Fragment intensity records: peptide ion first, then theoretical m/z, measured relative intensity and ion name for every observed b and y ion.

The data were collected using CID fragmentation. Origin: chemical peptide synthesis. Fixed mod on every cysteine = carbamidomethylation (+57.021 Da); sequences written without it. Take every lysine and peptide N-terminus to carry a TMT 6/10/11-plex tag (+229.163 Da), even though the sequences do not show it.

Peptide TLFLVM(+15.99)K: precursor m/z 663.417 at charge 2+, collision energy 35
622.380 : 100.0 <y3+>
591.370 : 73.0 <b3+>
803.523 : 73.0 <b5+>
704.454 : 70.0 <b4+>
444.302 : 59.0 <b2+>
882.532 : 45.0 <y5+>
523.311 : 43.0 <y2+>
331.218 : 39.0 <b1+>
735.464 : 39.0 <y4+>
376.276 : 27.0 <y1+>
995.616 : 25.0 <y6+>
950.558 : 18.0 <b6+>
368.235 : 1.0 <y4++>

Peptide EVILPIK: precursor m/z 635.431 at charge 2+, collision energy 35
586.413 : 100.0 <y3+>
684.449 : 66.0 <b4+>
571.365 : 50.0 <b3+>
699.497 : 45.0 <y4+>
359.213 : 28.0 <b1+>
458.281 : 28.0 <b2+>
812.581 : 28.0 <y5+>
376.276 : 27.0 <y1+>
911.649 : 24.0 <y6+>
894.586 : 10.0 <b6+>
489.360 : 4.0 <y2+>
456.328 : 2.0 <y6++>
781.502 : 2.0 <b5+>

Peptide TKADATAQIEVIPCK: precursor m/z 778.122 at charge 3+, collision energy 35
850.503 : 100.0 <b12++>
793.961 : 99.0 <b11++>
633.359 : 91.0 <y3+>
744.427 : 66.0 <b10++>
623.364 : 33.0 <b8++>
746.443 : 33.0 <y4+>
679.906 : 29.0 <b9++>
437.774 : 11.0 <b4++>
974.554 : 11.0 <y6+>
559.335 : 8.0 <b7++>
845.512 : 8.0 <y5+>
376.276 : 7.0 <y1+>
1087.638 : 6.0 <y7+>
317.183 : 5.0 <y3++>
536.306 : 5.0 <y2+>
729.913 : 4.0 <y11++>
874.540 : 4.0 <b4+>
523.816 : 3.0 <b6++>
759.513 : 3.0 <b3+>
473.292 : 2.0 <b5++>
487.781 : 2.0 <y6++>
694.394 : 2.0 <y10++>
899.030 : 2.0 <b13++>
1117.662 : 2.0 <b7+>
1245.720 : 2.0 <b8+>
1700.000 : 2.0 <b12+>
373.725 : 1.0 <y4++>
688.476 : 1.0 <b2+>
979.045 : 1.0 <b14++>
1046.625 : 1.0 <b6+>
1215.697 : 1.0 <y8+>
1458.819 : 1.0 <y11+>